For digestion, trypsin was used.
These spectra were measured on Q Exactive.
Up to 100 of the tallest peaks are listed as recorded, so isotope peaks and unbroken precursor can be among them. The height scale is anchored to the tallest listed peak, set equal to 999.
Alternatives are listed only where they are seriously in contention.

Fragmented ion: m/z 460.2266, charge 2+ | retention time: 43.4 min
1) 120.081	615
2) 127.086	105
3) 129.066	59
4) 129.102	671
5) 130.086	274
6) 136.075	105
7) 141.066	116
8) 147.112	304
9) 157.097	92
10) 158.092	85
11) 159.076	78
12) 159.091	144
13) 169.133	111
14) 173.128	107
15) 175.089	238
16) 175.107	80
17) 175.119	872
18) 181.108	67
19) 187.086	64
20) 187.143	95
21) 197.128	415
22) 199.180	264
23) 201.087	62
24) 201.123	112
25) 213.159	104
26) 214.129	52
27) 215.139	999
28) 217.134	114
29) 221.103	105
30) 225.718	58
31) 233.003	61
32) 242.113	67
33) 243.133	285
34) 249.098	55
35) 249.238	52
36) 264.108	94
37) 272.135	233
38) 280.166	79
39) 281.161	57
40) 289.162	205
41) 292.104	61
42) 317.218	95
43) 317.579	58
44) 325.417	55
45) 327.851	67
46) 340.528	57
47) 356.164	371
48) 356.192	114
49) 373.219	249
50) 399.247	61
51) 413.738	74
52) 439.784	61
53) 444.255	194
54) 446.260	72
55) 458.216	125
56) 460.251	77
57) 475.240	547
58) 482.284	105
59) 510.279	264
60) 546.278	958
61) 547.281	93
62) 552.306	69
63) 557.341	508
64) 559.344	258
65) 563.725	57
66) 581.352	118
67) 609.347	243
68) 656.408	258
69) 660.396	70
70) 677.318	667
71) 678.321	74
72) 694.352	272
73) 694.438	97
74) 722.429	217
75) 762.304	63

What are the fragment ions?
175.119,y1 +R
289.162,y2 +N
475.240,y3 +W
546.278,y4 +A
677.318,y5 +M
243.133,b2 +EL
158.092,y1-NH3
272.135,y2-NH3
458.216,y3-NH3
356.164,b3-H2O
215.139,a2
159.091,imm. W
547.281,y4 13C
678.321,y5 13C

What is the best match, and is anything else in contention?
ELMAWNR, probability 99%

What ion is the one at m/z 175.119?
m/z 175.119 is due to y1, that is, the last residue (R), charge 1+.

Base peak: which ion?
Ion: a2. m/z: 215.139. Corresponds to the first 2 residues (EL), charge 1+, minus CO.

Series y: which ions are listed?
y1, y2, y3, y4 and y5.

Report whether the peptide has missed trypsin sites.
None present.